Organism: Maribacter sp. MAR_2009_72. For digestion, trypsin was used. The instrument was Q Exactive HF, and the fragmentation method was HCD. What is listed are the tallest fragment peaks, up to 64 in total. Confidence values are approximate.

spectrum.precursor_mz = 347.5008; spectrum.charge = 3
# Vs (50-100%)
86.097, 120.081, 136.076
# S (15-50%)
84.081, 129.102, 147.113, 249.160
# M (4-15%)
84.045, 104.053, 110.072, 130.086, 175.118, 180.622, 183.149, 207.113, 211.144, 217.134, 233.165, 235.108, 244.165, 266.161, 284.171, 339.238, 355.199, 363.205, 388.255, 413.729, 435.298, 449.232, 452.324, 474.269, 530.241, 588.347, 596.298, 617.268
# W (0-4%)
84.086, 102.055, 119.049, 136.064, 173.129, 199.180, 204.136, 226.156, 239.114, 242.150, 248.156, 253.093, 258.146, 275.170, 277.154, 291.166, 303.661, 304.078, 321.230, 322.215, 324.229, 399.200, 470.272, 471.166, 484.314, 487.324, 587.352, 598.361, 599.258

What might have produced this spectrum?
YIFSMDHK
Chance of being right: 0.99
Other contenders: none

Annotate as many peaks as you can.
86.097 imm. L/I, 120.081 imm. F, 136.076 imm. Y, 84.081 imm. K-NH3, 249.160 a2, 129.102 y1-H2O, 147.113 y1, 617.268 y5, 110.072 imm. H, 284.171 y2, 266.161 y2-H2O, 130.086 y1-NH3, 207.113 FS-CO internal, 104.053 imm. M, 530.241 y4, 235.108 FS internal, 599.258 y5-H2O, 277.154 b2, 399.200 y3, 253.093 DH internal, 471.166 SMDH internal

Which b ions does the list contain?
b2.

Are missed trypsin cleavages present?
The peptide contains none.

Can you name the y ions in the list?
y1, y2, y3, y4 and y5.

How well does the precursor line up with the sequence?
We calculate m/z 347.5005, so the error is +0.8 ppm.